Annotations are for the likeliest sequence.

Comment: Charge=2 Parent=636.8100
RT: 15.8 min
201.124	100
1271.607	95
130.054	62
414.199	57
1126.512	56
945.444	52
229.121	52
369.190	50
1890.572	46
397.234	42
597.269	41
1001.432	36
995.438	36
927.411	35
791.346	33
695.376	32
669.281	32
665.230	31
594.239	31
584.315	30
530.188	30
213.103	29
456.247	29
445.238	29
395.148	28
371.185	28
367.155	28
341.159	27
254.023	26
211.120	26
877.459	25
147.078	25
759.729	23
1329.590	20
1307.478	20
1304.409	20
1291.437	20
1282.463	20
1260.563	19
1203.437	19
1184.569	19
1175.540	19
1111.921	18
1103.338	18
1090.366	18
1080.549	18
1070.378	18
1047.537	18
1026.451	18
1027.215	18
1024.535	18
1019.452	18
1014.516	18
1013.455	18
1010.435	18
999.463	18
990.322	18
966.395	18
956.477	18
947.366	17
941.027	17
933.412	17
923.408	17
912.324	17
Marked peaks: y1 +Q (147.08); y4 +QGI (445.24); y9 (945.44); b2 +DI (229.12); b4 +VQ (456.25); b6 +GA (584.32); b9 +EDQ (956.48); b10 +G (1013.46); b11 +I (1126.51); y1-NH3 (130.05); y9-H2O (927.41); y10-H2O (1026.45); b10-H2O (995.44); a2 (201.12); internal-DQGI (414.20)
Call: DIVQGAEDQGIQ (almost certain)
Modified residues: none; Formula: C52H85N15O22; Calculated monoisotopic mass: 1271.5994 Da; Precursor mass error: +4.8 ppm; Share of listed intensity explained: 33%; Organism: Homo sapiens; Measured neutral mass: 1271.605 Da; Residues the ladder does not order: D1-I2, G5-A6, E7-D8

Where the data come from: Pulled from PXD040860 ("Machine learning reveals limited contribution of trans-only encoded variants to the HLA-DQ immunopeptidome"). The sample is from Homo sapiens. No protease was added before measurement. Measured on TripleTOF 5600.